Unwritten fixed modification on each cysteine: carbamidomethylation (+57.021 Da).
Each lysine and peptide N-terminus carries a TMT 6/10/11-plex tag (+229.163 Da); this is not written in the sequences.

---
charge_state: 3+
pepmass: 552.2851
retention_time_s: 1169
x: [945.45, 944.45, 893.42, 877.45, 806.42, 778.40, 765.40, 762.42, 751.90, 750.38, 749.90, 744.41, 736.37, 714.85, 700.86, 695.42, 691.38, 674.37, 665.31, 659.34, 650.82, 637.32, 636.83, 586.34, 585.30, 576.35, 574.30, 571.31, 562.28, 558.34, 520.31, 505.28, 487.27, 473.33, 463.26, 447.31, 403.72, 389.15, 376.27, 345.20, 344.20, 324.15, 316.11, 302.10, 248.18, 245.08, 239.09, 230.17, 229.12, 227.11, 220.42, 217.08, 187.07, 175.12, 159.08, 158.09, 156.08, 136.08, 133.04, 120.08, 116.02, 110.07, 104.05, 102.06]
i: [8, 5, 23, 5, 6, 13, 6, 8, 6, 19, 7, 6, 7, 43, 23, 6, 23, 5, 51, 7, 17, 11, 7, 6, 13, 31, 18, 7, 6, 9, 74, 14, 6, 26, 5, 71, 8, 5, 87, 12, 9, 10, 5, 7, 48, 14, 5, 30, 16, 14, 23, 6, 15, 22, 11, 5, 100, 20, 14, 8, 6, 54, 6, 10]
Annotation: {"376.27": "y1+", "447.31": "y2+", "576.35": "y3+", "691.38": "y4+", "762.42": "y5+", "877.45": "y6+", "505.28": "b3+", "665.31": "b4+", "778.40": "b5+", "893.42": "b6+", "558.34": "y3-H2O+", "744.41": "y5-H2O+", "487.27": "b3-H2O+", "637.32": "a4+", "302.10": "internal DAD", "316.11": "internal ADE", "389.15": "internal CLD", "102.06": "immonium E", "133.04": "immonium C(cam)", "230.17": "whole tag"}
Candidate: TSSCLDADEAK (secure, 99%)
Modifications: only the fixed ones | Chemical formula: C62[13C]8H117N15[15N]2O26S | Monoisotopic mass: 1653.8285 Da | Precursor mass error: +3.0 ppm | Matched intensity: 37% | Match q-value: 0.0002 | Organism: Oceanidesulfovibrio marinus | Measured neutral mass: 1653.833 Da | Residues whose order the peaks leave open: T1-S3

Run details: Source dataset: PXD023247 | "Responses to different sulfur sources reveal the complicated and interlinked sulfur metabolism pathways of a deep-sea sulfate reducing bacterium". organism=Oceanidesulfovibrio marinus. Cleaved with trypsin. Instrument = Q Exactive Plus; fragmentation = HCD.